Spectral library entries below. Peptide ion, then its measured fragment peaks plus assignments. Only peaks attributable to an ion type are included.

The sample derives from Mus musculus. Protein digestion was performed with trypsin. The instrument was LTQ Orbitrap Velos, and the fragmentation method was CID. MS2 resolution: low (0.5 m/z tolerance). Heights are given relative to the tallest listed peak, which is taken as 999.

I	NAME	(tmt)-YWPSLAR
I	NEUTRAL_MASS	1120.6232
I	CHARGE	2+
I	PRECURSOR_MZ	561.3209
543.34,999 y5; 729.42,910 y6; 947.49,898 b6; 393.28,753 b1; 876.47,731 b5
579.32,714 b2; 552.44,626 p-H2O++; 763.42,564 b4; 745.44,334 b4-H2O; 544.31,270 y5 M+1
365.21,268 a1; 175.13,245 y1; 551.29,193 a2; 764.52,180 b4 M+1; 229.18,143 y2-NH3
526.29,138 y5-NH3; 848.49,126 a5; 858.48,110 b5-H2O
Match probability: 99%

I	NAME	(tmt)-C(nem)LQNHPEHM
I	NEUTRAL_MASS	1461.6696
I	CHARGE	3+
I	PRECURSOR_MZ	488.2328
482.37,999 p-H2O+++; 657.41,942 b8++; 466.82,443 b5-H2O++; 588.91,336 b7++; 475.49,305 b5++
513.22,253 y4; 458.15,169 b1; 813.46,168 b4
Match probability: 95%